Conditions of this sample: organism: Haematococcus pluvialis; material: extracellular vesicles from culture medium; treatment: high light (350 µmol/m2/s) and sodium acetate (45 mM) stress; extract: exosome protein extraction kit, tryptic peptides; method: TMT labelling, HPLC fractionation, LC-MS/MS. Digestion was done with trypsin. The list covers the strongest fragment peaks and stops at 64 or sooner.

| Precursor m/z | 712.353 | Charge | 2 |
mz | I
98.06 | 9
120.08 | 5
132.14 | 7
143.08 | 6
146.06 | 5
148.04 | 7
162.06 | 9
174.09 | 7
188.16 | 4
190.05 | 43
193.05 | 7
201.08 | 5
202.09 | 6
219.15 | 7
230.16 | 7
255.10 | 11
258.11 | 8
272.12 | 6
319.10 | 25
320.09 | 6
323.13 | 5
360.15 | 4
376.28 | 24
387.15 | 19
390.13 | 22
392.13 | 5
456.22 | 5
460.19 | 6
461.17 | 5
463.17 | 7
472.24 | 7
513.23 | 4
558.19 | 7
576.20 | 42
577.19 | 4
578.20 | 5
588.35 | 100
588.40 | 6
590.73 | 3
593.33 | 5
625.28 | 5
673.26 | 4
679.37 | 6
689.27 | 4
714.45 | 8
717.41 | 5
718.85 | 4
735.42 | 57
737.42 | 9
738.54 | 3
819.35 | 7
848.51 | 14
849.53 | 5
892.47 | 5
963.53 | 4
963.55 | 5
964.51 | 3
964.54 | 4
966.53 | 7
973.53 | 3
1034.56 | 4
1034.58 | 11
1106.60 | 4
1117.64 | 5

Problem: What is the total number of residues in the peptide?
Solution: Length: 10 residues.

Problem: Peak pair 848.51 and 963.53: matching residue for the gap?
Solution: Measured gap 115.02 versus residue mass 115.03: a match to aspartate (D).

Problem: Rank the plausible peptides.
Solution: [Acetyl]-M[Oxidation]EAADLFPDK[TMT6plex]
Confidence in the match: 0.99
Runners-up: none close

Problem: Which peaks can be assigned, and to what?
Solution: y3 (588.35) | y4 (735.42) | b1 (190.05) | b5 (576.20) | b2 (319.10) | y1 (376.28) | b3 (390.13) | y5 (848.51) | y7 (1034.58) | b2-CH4SO (255.10) | a1 (162.06) | int AAD (258.11) | b5-H2O (558.19) | int AA (143.08) | imm F (120.08) | b6-CH4SO (625.28) | b4 (461.17) | y4-H2O (717.41) | int FPD (360.15) | y6 (963.53) | b6 (689.27)

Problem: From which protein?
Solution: Beta-glucosidase (HaLaN_22183, A0A699ZZT9, Haematococcus lacustris), residues 1 to 10.